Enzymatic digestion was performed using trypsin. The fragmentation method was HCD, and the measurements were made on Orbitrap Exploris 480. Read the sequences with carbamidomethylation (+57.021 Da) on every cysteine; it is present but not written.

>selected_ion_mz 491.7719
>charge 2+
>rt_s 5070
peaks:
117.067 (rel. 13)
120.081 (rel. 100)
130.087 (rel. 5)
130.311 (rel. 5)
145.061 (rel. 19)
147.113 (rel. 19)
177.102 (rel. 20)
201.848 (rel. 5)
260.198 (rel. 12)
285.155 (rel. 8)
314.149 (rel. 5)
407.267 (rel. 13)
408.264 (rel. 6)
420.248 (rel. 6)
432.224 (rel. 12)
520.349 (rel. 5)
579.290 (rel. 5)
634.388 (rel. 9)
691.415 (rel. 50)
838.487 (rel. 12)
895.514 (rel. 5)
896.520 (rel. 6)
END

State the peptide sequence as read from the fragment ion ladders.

With m/z 491.7719 and charge 2+, the precursor has a neutral mass of 981.529 Da.

The y-ion series, read from the C-terminus, with a start of 19.018 (water plus a proton):
y1 147.113: +128.095 = K
y2 260.198: +113.085 = L/I
y3 407.267: +147.069 = F
y4 520.349: +113.082 = L/I
y5 634.388: +114.039 = N
y6 691.415: +57.027 = G
y7 838.487: +147.072 = F
y8 895.514: +57.027 = G
Going from the last y ion to the whole peptide (MH+): 87.02 = S

The matched sequence, SGFGNIFIK, has a theoretical mass of 981.528 Da. Caveat: nothing in these steps tells L from I.

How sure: almost certain, 99%
Peak labels: 120.081 -> imm(F) | 691.415 -> y6 | 145.061 -> b2 | 147.113 -> y1 | 117.067 -> a2 | 407.267 -> y3 | 838.487 -> y7 | 432.224 -> internal-FGNI | 260.198 -> y2 | 634.388 -> y5 | 285.155 -> internal-GNI | 896.520 -> y8 13C | 130.087 -> y1-NH3 | 895.514 -> y8 | 520.349 -> y4